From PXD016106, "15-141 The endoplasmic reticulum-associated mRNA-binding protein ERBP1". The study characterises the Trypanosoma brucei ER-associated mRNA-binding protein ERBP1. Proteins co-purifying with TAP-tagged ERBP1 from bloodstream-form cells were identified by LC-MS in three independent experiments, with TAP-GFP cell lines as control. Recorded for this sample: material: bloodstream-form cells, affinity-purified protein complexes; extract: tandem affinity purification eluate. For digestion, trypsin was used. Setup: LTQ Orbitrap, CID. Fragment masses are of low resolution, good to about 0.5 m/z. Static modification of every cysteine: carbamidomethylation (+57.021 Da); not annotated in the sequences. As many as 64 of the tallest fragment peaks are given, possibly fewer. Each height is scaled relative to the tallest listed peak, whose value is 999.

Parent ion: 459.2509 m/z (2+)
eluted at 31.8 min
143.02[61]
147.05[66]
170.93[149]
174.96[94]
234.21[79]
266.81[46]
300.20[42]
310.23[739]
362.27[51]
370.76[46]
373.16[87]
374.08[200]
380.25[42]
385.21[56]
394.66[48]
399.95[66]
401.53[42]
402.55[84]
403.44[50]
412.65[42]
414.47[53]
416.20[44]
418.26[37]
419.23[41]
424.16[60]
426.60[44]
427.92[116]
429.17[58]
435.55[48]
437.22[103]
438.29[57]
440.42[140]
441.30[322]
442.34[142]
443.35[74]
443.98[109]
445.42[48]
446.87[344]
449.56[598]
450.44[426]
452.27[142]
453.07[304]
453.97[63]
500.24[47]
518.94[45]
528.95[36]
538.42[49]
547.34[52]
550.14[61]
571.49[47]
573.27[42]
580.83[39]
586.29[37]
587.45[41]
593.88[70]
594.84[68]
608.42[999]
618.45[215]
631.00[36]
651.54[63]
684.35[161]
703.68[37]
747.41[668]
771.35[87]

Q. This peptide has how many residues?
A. The peptide is 9 residues long.

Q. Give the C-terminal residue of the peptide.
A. Lysine (K).

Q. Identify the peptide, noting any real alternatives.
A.
#1 GIEAEAISK, 99%

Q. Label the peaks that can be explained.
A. y1 = 147.05, b2 = 170.93, y2 = 234.21, b3 = 300.20, y7^2 = 374.08, y4 = 418.26, b5 = 500.24, y5 = 547.34, y6 = 618.45, b7 = 684.35, y7 = 747.41, b8 = 771.35

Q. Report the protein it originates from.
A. Uncharacterized protein (Tb09.211.1390, Q38E16), residues 282 to 290.

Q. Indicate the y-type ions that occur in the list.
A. y1, y2, y4, y5, y6 and y7.

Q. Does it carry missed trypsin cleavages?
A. No.

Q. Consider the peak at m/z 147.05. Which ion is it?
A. The annotation at m/z 147.05 is y1, which stands for the last residue (K), charge 1+.